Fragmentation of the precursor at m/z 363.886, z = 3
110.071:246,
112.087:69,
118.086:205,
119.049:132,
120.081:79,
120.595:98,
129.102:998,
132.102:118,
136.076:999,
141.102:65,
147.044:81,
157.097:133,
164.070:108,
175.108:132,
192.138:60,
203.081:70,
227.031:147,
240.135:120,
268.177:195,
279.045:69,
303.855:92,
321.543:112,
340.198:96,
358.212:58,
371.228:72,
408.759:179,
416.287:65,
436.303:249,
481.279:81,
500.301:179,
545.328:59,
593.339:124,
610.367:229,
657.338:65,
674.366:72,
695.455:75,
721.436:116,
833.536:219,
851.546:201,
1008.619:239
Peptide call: KRM[Oxidation]LEKLGV 0.90
Formula: C47H88N14O13S | Calculated monoisotopic mass: 1088.6376 Da | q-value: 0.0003 | Protein's organism: Homo sapiens | Order not fixed by the main ion series: R2-L4, K6-L7
Ions assigned:
ion	m/z
b5-64	610.367
y1	118.086
b7-64	851.546
b2-17	268.177
y2-18	157.097
y2	175.108
y8(2+)	481.279
b5	674.366
imm. R-17	112.087
y4	416.287
b5-17	657.338
b4	545.328
precursor-17(3+)	358.212

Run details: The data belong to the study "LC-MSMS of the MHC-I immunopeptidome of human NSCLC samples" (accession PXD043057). Species sampled: Homo sapiens. The sample: material: lung tumor tissue; clinical group: non-small cell lung carcinoma; extract: MHC class I immunoprecipitation (W6/32), eluted peptides. A protease was not used on the sample before the peptides were measured. Instrument = orbitrap.